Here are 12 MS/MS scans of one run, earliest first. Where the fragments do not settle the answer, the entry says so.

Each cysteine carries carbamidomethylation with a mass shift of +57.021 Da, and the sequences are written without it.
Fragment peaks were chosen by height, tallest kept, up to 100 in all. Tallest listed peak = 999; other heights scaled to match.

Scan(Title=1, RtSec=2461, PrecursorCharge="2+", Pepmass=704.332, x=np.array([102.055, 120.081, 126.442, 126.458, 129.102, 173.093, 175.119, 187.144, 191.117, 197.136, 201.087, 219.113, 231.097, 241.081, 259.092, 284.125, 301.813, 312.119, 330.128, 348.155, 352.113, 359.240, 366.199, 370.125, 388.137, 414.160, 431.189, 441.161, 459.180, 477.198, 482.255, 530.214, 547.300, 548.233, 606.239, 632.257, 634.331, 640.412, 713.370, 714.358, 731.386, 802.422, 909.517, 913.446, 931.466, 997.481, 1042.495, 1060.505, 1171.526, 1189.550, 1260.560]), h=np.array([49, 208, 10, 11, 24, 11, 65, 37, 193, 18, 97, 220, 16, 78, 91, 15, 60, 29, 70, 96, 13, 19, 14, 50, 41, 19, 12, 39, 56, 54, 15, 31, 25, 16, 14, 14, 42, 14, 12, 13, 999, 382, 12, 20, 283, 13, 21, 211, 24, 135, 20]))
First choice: FAEEEAPSGMLAR (99%)
Measured neutral mass: 1406.649 Da | Residues the ladder does not order: F1-A2, G9-M10, L11-A12
Fragment matches: 102.055 immonium E, 120.081 immonium F, 173.093 AE-CO internal, 175.119 y1+, 191.117 a2+, 201.087 AE internal, 219.113 b2+, 231.097 EE-CO internal, 241.081 EE-H2O internal, 259.092 EE internal, 312.119 AEE-H2O internal, 330.128 AEE internal, 348.155 b3+, 359.240 y3+, 366.199 y7++, 370.125 EEE-H2O internal, 388.137 EEE internal, 477.198 b4+, 547.300 y5+, 606.239 b5+, 634.331 y6+, 713.370 y7-H2O+, 714.358 y7-NH3+, 731.386 y7+, 802.422 y8+, 931.466 y9+, 1042.495 y10-H2O+, 1060.505 y10+, 1189.550 y11+

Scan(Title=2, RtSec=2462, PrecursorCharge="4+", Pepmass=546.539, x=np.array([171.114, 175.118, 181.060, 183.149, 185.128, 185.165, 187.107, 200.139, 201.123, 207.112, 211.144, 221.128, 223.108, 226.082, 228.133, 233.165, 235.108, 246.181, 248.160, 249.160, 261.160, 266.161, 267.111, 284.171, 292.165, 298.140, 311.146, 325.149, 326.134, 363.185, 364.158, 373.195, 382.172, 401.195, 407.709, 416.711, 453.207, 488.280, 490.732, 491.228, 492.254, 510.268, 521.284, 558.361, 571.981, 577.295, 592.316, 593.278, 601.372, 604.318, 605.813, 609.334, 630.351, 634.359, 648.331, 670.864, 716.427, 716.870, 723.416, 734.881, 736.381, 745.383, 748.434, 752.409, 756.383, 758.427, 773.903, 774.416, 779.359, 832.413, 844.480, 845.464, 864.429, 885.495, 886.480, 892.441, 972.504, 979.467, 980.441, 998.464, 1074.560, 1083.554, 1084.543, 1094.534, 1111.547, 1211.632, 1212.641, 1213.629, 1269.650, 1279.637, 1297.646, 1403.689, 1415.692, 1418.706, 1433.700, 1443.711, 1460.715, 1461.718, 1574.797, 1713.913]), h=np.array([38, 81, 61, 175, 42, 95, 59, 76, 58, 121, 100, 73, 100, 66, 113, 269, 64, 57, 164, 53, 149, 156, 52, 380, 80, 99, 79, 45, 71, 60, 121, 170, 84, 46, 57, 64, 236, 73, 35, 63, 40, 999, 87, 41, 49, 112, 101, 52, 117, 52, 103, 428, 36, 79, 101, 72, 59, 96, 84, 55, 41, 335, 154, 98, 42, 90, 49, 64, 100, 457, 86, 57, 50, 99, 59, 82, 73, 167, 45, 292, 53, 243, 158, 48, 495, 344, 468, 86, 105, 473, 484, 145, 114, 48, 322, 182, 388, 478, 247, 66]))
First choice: RDRNEEPTLVSYIVPEHK isolated at M+1 (99%)
Measured neutral mass: 2182.127 Da (M+1 peak) | Residues the ladder does not order: R1-T8, H17-K18
Fragment matches: 207.112 y3++, 266.161 y2-H2O+, 284.171 y2+, 364.158 PEH internal, 490.732 b8-H2O++, 491.228 b8-NH3++, 492.254 y4-H2O+, 510.268 y4+, 592.316 y5-NH3+, 605.813 b10++, 609.334 y5+, 634.359 y11-H2O++, 885.495 y7+, 972.504 y8+, 980.441 b8-H2O+, 998.464 b8+, 1083.554 a9+, 1094.534 b9-NH3+, 1111.547 b9+, 1269.650 a11+, 1279.637 b11-H2O+, 1297.646 b11+, 1460.715 b12+, 1461.718 b12+ 13C

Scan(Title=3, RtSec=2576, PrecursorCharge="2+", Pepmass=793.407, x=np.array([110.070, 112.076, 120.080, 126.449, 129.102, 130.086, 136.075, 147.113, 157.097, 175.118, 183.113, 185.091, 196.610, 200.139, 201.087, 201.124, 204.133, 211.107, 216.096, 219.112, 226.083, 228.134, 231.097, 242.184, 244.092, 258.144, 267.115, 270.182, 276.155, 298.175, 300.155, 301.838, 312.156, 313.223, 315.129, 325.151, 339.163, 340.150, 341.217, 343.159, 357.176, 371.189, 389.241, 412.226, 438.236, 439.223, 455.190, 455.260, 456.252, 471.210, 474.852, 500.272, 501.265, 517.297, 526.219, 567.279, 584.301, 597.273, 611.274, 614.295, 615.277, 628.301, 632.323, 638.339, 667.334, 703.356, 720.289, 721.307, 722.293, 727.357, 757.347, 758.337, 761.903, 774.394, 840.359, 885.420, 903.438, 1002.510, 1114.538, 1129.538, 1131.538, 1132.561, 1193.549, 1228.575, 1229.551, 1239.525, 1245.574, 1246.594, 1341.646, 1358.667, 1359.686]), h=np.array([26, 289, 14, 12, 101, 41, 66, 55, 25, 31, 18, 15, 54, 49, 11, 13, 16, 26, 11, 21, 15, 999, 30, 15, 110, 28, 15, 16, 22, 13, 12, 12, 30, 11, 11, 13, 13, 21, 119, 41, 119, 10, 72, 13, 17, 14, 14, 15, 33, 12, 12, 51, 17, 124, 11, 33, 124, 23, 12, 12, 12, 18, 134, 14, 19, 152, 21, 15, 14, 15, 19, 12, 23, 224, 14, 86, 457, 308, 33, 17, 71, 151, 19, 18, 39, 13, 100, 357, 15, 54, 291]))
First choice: AK[Formyl]LNEVEAADQLEK (85%); [Formyl]-AKLNEVEAADQLEK (5%)
The doubt is over which residue is modified.
Measured neutral mass: 1584.799 Da | Residues the ladder does not order: A1-K2
Fragment matches (first sequence): 129.102 y1-H2O+, 130.086 y1-NH3+, 147.113 y1+, 200.139 a2+, 201.087 EA internal, 211.107 b2-NH3+, 216.096 NE-CO internal, 226.083 NE-H2O internal, 228.134 b2+, 242.184 K[Formyl]L-CO internal, 244.092 NE internal, 258.144 y2-H2O+, 270.182 K[Formyl]L internal, 276.155 y2+, 300.155 VEA internal, 313.223 a3+, 315.129 ADQ internal, 325.151 NEV-H2O internal, 339.163 LNE-H2O internal, 341.217 b3+, 343.159 NEV internal, 357.176 LNE internal, 371.189 QLE internal, 389.241 y3+, 438.236 b4-NH3+, 455.260 b4+, 500.272 y4-NH3+, 517.297 y4+, 567.279 b5-NH3+, 584.301 b5+, 614.295 y11-H2O++, 632.323 y5+, 703.356 y6+, 774.394 y7+, 885.420 y8-H2O+, 903.438 y8+, 1002.510 y9+, 1114.538 y10-NH3+, 1131.538 y10+, 1228.575 y11-NH3+, 1245.574 y11+, 1341.646 y12-NH3+, 1358.667 y12+

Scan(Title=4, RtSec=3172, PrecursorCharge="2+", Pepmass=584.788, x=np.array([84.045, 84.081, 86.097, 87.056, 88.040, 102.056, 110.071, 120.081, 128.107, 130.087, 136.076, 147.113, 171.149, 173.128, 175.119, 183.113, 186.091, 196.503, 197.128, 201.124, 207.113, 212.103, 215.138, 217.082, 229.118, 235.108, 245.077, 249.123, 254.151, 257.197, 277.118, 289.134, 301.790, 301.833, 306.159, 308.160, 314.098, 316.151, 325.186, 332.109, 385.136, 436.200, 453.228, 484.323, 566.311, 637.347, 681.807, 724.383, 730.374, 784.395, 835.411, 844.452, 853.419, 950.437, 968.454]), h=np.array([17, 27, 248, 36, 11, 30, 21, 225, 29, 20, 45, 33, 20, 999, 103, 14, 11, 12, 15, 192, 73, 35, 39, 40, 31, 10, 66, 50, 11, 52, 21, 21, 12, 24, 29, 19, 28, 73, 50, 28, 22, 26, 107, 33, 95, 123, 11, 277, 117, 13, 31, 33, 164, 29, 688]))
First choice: SIDESAIFMR (99%)
Measured neutral mass: 1167.561 Da | Residues the ladder does not order: S1-I2
Fragment matches: 84.045 immonium E-H2O, 86.097 immonium L/I, 88.040 immonium D, 102.056 immonium E, 120.081 immonium F, 173.128 a2+, 175.119 y1+, 183.113 b2-H2O+, 201.124 b2+, 217.082 ES internal, 229.118 ID internal, 245.077 DE internal, 289.134 y2-NH3+, 306.159 y2+, 314.098 DES-H2O internal, 316.151 b3+, 332.109 DES internal, 436.200 y3-NH3+, 453.228 y3+, 566.311 y4+, 637.347 y5+, 724.383 y6+, 835.411 y7-H2O+, 853.419 y7+, 950.437 y8-H2O+, 968.454 y8+

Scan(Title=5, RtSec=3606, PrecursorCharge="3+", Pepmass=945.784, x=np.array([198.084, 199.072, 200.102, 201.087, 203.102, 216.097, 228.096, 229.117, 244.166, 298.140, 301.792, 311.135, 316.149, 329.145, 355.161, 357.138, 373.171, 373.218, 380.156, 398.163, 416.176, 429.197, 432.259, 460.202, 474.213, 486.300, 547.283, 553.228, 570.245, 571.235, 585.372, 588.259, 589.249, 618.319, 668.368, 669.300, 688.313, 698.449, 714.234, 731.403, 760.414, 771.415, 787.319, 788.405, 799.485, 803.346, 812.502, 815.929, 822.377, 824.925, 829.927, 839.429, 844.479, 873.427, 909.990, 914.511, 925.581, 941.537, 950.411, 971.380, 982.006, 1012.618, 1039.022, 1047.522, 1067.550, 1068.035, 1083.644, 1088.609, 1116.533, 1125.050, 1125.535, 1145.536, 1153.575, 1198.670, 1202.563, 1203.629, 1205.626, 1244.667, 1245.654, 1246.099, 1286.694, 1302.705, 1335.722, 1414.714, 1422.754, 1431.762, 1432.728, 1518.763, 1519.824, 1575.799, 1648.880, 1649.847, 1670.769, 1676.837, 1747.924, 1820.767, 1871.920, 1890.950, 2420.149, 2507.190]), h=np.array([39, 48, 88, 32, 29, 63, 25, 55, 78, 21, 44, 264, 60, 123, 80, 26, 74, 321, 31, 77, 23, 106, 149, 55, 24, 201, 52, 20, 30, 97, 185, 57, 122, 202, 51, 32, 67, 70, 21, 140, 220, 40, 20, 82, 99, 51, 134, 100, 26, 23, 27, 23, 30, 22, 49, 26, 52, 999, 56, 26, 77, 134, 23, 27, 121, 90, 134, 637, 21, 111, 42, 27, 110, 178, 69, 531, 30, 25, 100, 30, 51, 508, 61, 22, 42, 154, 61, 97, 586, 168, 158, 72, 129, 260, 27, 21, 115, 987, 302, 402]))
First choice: EAQSNGN[Deamidated]GNGSAVEPSHDASLNIVLPTR (65%); EAQSNGNGN[Deamidated]GSAVEPSHDASLNIVLPTR (25%)
The doubt is over which residue is modified.
Measured neutral mass: 2834.330 Da
Fragment matches (first sequence): 201.087 b2+, 216.097 GSA internal, 311.135 b3-H2O+, 329.145 b3+, 373.218 y3+, 398.163 b4-H2O+, 416.176 b4+, 486.300 y4+, 585.372 y5+, 668.368 y12++, 698.449 y6+, 760.414 y14++, 812.502 y7+, 815.929 y15-H2O++, 824.925 y15++, 909.990 y17++, 925.581 y8+, 982.006 y19++, 1012.618 y9+, 1039.022 y20++, 1067.550 y21++, 1083.644 y10+, 1116.533 y22-NH3++, 1125.050 y22++, 1153.575 y23++, 1198.670 y11+, 1335.722 y12+, 1422.754 y13+, 1519.824 y14+, 1648.880 y15+, 1747.924 y16+, 2420.149 y24+, 2507.190 y25+

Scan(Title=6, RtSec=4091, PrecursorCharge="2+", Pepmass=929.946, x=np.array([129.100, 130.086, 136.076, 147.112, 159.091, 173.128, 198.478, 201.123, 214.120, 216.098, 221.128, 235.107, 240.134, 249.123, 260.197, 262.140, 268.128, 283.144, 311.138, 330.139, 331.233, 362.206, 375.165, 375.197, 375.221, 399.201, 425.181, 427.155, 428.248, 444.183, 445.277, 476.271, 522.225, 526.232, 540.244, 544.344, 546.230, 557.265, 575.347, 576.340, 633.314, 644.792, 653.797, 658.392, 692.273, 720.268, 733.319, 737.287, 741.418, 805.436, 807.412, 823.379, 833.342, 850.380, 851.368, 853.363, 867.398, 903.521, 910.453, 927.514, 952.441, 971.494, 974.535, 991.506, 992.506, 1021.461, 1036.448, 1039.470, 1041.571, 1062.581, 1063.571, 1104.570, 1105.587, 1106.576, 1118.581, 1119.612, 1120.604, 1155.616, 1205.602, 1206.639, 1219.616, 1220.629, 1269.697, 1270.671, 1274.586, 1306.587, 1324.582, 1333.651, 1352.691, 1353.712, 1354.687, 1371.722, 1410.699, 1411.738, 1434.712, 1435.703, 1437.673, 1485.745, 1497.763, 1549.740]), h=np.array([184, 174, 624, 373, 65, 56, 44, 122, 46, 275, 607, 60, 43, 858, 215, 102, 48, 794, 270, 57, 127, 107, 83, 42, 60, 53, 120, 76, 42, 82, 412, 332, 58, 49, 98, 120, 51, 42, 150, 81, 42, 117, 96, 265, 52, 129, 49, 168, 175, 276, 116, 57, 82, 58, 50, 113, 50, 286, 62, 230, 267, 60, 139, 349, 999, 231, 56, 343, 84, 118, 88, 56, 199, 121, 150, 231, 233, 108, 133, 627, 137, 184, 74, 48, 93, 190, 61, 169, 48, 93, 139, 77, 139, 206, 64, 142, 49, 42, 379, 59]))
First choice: YFNTNN[Deamidated]IWM[Oxidation]NVNAIK (80%)
Measured neutral mass: 1857.877 Da
Fragment matches: 130.086 y1-NH3+, 136.076 immonium Y, 147.112 y1+, 159.091 immonium W, 260.197 y2+, 283.144 a2+, 311.138 b2+, 330.139 NTN internal, 331.233 y3+, 399.201 NVNA internal, 425.181 b3+, 428.248 y4-NH3+, 445.277 y4+, 526.232 b4+, 544.344 y5+, 658.392 y6+, 737.287 b6-H2O+, 805.436 y7+, 850.380 b7-H2O+, 851.368 b7-NH3+, 991.506 y8+, 1036.448 b8-H2O+, 1104.570 y9+, 1155.616 y10-CH4SO+, 1219.616 y10+, 1220.629 y10+ 13C, 1333.651 y11+, 1434.712 y12+

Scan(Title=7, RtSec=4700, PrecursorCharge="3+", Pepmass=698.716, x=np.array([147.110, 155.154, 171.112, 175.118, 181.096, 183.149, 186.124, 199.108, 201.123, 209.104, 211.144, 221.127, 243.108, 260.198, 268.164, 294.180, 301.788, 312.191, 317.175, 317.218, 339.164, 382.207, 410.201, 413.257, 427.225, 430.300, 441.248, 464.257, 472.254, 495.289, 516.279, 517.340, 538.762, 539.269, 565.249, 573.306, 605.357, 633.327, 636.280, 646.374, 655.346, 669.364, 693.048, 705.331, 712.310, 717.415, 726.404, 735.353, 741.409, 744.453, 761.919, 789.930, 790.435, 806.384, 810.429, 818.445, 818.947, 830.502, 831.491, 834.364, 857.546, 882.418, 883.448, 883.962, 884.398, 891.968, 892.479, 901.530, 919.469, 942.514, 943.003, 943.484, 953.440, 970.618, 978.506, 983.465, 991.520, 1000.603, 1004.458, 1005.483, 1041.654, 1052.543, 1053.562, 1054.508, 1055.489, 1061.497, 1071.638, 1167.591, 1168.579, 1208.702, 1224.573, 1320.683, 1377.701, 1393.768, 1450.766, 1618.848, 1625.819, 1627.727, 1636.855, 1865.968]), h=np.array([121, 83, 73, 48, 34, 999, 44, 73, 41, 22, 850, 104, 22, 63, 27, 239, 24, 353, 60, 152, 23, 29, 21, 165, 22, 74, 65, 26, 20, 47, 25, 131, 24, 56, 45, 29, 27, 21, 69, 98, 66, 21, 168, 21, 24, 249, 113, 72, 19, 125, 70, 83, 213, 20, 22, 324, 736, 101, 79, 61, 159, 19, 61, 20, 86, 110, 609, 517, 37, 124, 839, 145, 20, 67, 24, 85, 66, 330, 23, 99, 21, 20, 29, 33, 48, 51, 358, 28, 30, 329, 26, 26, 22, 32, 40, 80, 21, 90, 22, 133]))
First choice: [Delta:H(2)C(2)]-LATFGGAGGQHAVAIAESLGIK (90%)
Measured neutral mass: 2093.126 Da | Residues the ladder does not order: L1-A2, A7-G8, G9-Q10, I21-K22
Fragment matches: 171.112 AV internal, 183.149 a2+, 201.123 SL internal, 209.104 HA internal, 211.144 b2+, 243.108 GGQ internal, 260.198 y2+, 294.180 b3-H2O+, 312.191 b3+, 317.218 y3+, 430.300 y4+, 441.248 b4-H2O+, 516.279 b5+, 517.340 y5+, 538.762 b12-H2O++, 539.269 b12-NH3++, 573.306 b6+, 646.374 y6+, 693.048 parent-NH3+++, 717.415 y7+, 789.930 y17++, 818.445 y18++, 830.502 y8+, 883.448 y19-NH3++, 891.968 y19++, 901.530 y9+, 942.514 y20++, 1000.603 y10+, 1005.483 b11-H2O+, 1071.638 y11+, 1208.702 y12+, 1377.701 b15+, 1393.768 y14+, 1618.848 y18-NH3+, 1865.968 y20-H2O+

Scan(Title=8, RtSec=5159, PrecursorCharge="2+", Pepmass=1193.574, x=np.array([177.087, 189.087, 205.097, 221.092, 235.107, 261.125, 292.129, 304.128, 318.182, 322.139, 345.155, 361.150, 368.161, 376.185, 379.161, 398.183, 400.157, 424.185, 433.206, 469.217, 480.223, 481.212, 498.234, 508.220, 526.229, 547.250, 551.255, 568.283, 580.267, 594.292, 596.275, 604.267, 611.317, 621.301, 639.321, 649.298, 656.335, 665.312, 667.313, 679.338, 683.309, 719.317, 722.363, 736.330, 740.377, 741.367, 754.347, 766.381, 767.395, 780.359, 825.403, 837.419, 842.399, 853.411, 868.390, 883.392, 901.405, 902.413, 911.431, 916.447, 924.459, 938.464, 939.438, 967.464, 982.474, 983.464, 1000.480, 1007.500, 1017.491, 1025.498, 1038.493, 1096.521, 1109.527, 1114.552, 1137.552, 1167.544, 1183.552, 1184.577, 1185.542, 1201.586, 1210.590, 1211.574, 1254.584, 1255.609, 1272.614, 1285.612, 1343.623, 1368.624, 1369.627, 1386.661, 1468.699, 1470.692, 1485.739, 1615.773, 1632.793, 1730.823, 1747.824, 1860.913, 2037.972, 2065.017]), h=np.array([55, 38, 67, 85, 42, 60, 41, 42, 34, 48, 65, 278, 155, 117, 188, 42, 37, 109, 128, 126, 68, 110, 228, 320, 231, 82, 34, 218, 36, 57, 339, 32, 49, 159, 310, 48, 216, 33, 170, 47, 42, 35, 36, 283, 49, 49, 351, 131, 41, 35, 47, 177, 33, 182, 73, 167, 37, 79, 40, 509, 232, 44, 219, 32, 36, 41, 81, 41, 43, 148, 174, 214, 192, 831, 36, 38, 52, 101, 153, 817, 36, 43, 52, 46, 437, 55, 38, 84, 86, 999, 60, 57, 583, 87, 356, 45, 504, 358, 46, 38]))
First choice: SAYGFLDFVNASPTPYHAVATSA (99%)
Measured neutral mass: 2385.133 Da | Residues the ladder does not order: S1-Y3, N10-A11, P15-Y16, H17-V19, A20-T21, S22-A23
Fragment matches: 177.087 y2+, 189.087 TS internal, 205.097 GF internal, 221.092 YG internal, 235.107 AY internal, 261.125 PY internal, 292.129 AYG internal, 304.128 b3-H2O+, 318.182 GFL internal, 322.139 b3+, 361.150 b4-H2O+, 368.161 YGF internal, 376.185 FLD internal, 379.161 b4+, 398.183 PYH internal, 433.206 GFLD internal, 469.217 PYHA internal, 498.234 a5+, 508.220 b5-H2O+, 526.229 b5+, 568.283 PYHAV internal, 611.317 a6+, 621.301 b6-H2O+, 639.321 b6+, 656.335 y7+, 736.330 b7-H2O+, 754.347 b7+, 883.392 b8-H2O+, 901.405 b8+, 916.447 y9+, 982.474 b9-H2O+, 1000.480 b9+, 1017.491 y10+, 1096.521 b10-H2O+, 1114.552 y11+, 1167.544 b11-H2O+, 1183.552 y12-H2O+, 1184.577 parent-H2O++, 1185.542 b11+, 1201.586 y12+, 1254.584 b12-H2O+, 1369.627 b13+, 1386.661 y14+, 1468.699 y15-NH3+, 1470.692 b14+, 1485.739 y15+, 1615.773 y16-NH3+, 1632.793 y16+, 1730.823 b16+, 1747.824 y17+, 1860.913 y18+, 2037.972 b19+, 2065.017 y20+

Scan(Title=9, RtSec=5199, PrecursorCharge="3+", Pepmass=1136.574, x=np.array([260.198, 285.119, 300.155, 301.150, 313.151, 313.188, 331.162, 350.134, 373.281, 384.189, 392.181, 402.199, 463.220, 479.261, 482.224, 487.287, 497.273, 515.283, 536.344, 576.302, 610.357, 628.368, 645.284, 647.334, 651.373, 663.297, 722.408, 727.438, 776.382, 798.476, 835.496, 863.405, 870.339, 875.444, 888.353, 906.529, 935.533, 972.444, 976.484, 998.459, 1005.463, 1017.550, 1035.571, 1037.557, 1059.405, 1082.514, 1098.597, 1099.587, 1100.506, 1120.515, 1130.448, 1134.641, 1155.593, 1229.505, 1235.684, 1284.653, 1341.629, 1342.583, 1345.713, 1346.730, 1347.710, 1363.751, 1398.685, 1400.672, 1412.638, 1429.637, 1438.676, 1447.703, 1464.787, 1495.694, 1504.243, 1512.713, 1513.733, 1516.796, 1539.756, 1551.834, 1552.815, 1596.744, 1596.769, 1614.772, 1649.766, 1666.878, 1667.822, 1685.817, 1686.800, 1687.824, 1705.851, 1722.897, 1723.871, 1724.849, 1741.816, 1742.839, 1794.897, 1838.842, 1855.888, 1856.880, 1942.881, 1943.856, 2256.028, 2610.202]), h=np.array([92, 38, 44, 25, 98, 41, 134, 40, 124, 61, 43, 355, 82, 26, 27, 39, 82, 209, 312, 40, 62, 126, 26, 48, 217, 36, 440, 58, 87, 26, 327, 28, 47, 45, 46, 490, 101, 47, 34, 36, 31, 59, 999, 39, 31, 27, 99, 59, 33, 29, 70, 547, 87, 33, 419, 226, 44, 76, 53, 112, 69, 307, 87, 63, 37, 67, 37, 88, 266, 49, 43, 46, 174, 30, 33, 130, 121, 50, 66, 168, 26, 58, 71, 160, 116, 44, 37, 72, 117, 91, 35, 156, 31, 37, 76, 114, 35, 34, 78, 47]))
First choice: TTQAILVAHYGENN[Deamidated]TAGNSTQTVEALADYLIK (85%); TTQAILVAHYGEN[Deamidated]NTAGNSTQTVEALADYLIK (15%)
The doubt is over which residue is modified.
Measured neutral mass: 3406.700 Da | Residues the ladder does not order: T1-Q3, G11-E12, N13-N14, I31-K32
Fragment matches (first sequence): 260.198 y2+, 300.155 VEA internal, 301.150 TQA internal, 313.151 b3-H2O+, 313.188 QAI internal, 331.162 b3+, 350.134 YGE internal, 373.281 y3+, 384.189 b4-H2O+, 392.181 DYL internal, 402.199 b4+, 463.220 LADY internal, 487.287 a5+, 497.273 b5-H2O+, 515.283 b5+, 536.344 y4+, 610.357 b6-H2O+, 628.368 b6+, 651.373 y5+, 722.408 y6+, 727.438 b7+, 798.476 b8+, 835.496 y7+, 863.405 b17-NH3++, 906.529 y8+, 935.533 b9+, 1035.571 y9+, 1098.597 b10+, 1134.641 y10+, 1235.684 y11+, 1284.653 b12+, 1346.730 y12-NH3+, 1363.751 y12+, 1464.787 y13+, 1513.733 b14+, 1551.834 y14+, 1596.769 b15-H2O+, 1614.772 b15+, 1667.822 b16-H2O+, 1685.817 b16+, 1705.851 y16-NH3+, 1722.897 y16+, 1742.839 b17+, 1856.880 b18+

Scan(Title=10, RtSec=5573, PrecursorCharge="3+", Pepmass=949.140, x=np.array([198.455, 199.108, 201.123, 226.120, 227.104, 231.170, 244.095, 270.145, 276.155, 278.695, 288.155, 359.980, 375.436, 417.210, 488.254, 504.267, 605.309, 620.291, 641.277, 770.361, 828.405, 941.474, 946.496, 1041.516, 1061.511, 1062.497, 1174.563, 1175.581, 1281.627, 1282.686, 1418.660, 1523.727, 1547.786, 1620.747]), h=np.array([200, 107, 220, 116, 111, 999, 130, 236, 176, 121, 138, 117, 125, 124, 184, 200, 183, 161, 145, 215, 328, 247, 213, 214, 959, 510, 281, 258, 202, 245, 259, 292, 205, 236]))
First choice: VTDGNDGVIIGVSSIDQLDN[Deamidated]NLTDLEK (35%); VTDGNDGVIIGVSSIDQLDNN[Deamidated]LTDLEK (35%); VTDGNDGVIIGVSSIDQ[Deamidated]LDNNLTDLEK (5%)
The doubt is over which residue is modified.
Measured neutral mass: 2844.398 Da
Fragment matches (first sequence): 201.123 b2+, 276.155 y2+, 288.155 a3+, 504.267 y4+, 605.309 y5+, 1041.516 b11+, 1062.497 y9+, 1175.581 y10+, 1418.660 y12+

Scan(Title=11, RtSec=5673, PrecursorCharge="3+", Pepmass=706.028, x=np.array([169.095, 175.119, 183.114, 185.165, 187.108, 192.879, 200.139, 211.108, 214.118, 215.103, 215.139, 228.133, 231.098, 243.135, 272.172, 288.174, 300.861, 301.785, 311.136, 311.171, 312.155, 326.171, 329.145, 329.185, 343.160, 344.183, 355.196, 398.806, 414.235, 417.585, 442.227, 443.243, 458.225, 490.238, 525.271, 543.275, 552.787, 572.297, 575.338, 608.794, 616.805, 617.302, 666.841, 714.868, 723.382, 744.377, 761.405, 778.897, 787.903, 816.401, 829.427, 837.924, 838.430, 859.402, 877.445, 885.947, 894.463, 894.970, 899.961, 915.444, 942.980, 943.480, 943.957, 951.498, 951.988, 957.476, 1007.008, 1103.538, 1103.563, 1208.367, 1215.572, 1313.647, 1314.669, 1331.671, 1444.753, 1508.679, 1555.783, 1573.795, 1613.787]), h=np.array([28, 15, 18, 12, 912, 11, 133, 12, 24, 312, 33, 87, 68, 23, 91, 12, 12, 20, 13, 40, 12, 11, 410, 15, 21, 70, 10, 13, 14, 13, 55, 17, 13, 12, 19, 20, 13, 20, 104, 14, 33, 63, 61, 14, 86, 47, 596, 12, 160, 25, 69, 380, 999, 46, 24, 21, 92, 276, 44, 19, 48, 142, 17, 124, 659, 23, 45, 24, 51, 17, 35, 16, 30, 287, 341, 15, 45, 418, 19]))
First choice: DVNLTEIVENIN[Deamidated]GEFRPR (99%)
Measured neutral mass: 2115.062 Da | Residues the ladder does not order: D1-V2, N10-N12, G13-E14, F15-R16
Fragment matches: 175.119 y1+, 187.108 a2+, 200.139 NL-CO internal, 214.118 VN internal, 215.103 b2+, 215.139 LT internal, 228.133 NL internal, 231.098 TE internal, 243.135 EI internal, 272.172 y2+, 288.174 y4++, 311.136 b3-H2O+, 329.145 b3+, 343.160 VEN internal, 344.183 y5-NH3++, 414.235 a4+, 442.227 b4+, 458.225 NLTE internal, 490.238 GEFR internal, 525.271 b5-H2O+, 543.275 b5+, 575.338 y4+, 616.805 y10++, 744.377 y6-NH3+, 761.405 y6+, 837.924 y14++, 859.402 y7-NH3+, 885.947 y15-NH3++, 894.463 y15++, 942.980 y16-NH3++, 1103.563 y9+, 1215.572 y10-NH3+, 1313.647 y11-H2O+, 1331.671 y11+, 1444.753 y12+, 1555.783 y13-H2O+, 1573.795 y13+

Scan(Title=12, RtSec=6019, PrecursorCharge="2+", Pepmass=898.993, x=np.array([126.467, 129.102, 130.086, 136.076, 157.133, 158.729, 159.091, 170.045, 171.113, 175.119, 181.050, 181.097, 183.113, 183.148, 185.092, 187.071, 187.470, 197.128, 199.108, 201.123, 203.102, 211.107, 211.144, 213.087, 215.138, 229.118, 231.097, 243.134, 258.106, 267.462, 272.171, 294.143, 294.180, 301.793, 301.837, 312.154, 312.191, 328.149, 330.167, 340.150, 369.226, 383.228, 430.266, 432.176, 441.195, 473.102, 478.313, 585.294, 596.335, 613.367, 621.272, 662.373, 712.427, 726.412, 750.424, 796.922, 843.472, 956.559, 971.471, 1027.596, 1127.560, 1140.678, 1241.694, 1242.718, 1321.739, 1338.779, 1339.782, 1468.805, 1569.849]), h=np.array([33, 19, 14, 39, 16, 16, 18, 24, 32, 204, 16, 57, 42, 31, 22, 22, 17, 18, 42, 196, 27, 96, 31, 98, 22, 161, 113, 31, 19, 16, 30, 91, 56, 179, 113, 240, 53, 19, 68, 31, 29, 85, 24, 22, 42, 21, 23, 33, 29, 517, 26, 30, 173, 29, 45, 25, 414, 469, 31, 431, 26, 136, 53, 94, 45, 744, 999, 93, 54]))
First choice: EVTEPTLALMVPLLDR (99%)
Measured neutral mass: 1795.971 Da | Residues the ladder does not order: E1-V2, P5-T6, M10-V11, P12-D15
Fragment matches: 171.113 PT-CO internal, 175.119 y1+, 181.097 PT-H2O internal, 183.148 PL-CO internal, 197.128 VP internal, 199.108 PT internal, 201.123 a2+, 203.102 TE-CO internal, 211.107 b2-H2O+, 211.144 PL internal, 213.087 TE-H2O internal, 215.138 TL internal, 229.118 b2+, 231.097 TE internal, 294.180 PTL-H2O internal, 312.154 b3-H2O+, 312.191 PTL internal, 328.149 TEP internal, 330.167 b3+, 383.228 PTLA internal, 441.195 b4-H2O+, 596.335 y5-NH3+, 613.367 y5+, 843.472 y7+, 956.559 y8+, 1027.596 y9+, 1140.678 y10+, 1338.779 y12+, 1339.782 y12+ 13C

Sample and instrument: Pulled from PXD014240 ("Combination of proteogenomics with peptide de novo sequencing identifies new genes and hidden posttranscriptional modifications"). Taxonomy: Sordaria macrospora. The protein sample was treated with trypsin for digestion.